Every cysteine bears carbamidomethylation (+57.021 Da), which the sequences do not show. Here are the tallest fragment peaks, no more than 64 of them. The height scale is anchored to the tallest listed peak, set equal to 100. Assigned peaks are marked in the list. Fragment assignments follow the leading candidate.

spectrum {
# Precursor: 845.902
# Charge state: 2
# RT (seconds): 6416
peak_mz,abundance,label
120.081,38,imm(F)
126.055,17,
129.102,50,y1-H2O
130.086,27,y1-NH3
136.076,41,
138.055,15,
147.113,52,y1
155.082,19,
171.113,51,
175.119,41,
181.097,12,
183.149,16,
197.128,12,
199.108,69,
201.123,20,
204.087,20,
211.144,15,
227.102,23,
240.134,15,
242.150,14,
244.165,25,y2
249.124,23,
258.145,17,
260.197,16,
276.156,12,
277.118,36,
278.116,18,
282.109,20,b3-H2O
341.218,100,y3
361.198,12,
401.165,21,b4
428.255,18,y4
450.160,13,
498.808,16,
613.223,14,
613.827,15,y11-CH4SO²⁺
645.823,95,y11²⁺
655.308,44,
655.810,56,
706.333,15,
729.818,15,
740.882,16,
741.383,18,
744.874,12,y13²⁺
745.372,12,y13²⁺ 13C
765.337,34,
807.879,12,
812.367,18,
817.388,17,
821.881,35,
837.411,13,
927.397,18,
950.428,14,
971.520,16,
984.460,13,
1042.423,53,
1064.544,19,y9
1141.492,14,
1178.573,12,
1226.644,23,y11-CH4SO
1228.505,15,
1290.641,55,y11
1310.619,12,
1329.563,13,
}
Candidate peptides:
1) DSPTPETFQM(+15.99)LSPPK (confident, 99%)
Chemical formula: C74H115N17O26S
Matched intensity: 36%
Backbone bonds with an ion: 7 of 14
Neutral mass: 1689.789 Da

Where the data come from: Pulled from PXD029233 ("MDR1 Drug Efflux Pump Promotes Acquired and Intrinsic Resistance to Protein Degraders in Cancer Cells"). Organism of origin: Homo sapiens. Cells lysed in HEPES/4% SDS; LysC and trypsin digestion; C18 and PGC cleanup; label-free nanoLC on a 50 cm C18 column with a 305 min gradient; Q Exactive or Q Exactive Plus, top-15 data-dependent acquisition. Conditions of this sample: strain: SUM159; material: cancer cells; resistance: MZ1-resistant; extract: total proteome. Protease used: trypsin. How were the ions fragmented? By HCD.